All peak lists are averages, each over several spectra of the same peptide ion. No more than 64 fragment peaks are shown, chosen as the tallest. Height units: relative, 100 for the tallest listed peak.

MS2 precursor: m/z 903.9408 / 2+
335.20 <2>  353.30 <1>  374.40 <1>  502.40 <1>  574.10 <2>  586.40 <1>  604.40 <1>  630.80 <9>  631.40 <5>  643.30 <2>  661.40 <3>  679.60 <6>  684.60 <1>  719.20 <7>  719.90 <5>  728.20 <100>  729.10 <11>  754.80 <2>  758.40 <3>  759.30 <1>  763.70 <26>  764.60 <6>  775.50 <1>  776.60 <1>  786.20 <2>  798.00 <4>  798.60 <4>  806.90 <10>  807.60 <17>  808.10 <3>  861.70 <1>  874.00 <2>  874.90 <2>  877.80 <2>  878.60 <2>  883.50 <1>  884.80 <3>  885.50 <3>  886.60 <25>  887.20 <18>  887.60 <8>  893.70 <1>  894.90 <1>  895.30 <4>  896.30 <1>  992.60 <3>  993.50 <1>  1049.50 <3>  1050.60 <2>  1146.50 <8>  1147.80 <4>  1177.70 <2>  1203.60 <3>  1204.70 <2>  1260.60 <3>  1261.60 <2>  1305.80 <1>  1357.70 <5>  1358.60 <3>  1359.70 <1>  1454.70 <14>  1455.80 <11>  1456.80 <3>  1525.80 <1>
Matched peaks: 574.10: y11^2+ | 630.80: y13^2+ | 661.40: b8 | 679.60: y14^2+ | 728.20: y15^2+ | 763.70: y16^2+ | 798.00: y17-18^2+ | 806.90: y17^2+ | 992.60: y9 | 993.50: y9 M+1 | 1146.50: y11 | 1203.60: y12 | 1204.70: y12 M+1 | 1260.60: y13 | 1261.60: y13 M+1 | 1357.70: y14 | 1358.60: y14 M+1 | 1454.70: y15 | 1455.80: y15 M+1
Call: GHSAPPGGPGPHQQQAGAR (prob. 0.99)
Mods: none
Chemical formula: C75H115N29O24
Monoisotopic mass: 1805.8670 Da
Intensity explained: 55%

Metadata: Sample source (organism): Rattus norvegicus. Precursor fragmentation: CID. Fragment tolerance: 0.5 m/z.